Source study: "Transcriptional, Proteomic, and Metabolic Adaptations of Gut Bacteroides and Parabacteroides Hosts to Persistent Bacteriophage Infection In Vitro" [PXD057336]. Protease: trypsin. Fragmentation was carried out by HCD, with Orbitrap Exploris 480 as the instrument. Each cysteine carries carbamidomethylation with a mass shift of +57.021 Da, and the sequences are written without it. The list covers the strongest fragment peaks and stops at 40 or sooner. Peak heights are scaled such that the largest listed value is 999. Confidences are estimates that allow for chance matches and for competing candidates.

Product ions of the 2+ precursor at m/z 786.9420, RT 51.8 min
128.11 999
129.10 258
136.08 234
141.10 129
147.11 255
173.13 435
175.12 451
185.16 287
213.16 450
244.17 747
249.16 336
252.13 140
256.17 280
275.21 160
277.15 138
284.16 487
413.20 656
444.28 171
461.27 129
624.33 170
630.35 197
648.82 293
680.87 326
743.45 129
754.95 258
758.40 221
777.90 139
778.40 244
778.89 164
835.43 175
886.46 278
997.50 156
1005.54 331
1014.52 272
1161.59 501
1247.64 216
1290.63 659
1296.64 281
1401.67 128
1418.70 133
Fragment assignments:
213.16 b2
1005.54 y10
680.87 y13^2+
185.16 a2
754.95 p-64^2+
129.10 y1-18
147.11 y1
1247.64 y12
835.43 y8
624.33 y12^2+
275.21 y2
461.27 y4
Candidate peptides:
  IVINQGLGM[Oxidation]AVADKK (prob. 0.99)
Mods: oxidation on M9 | Molecular formula: C68H121N19O21S | Share of listed intensity explained: 25% | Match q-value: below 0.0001 | Measured neutral mass: 1571.869 Da | Order not fixed by the main ion series: I1-V2, N4-Q5, G6-L7, G8-V11, A12-D13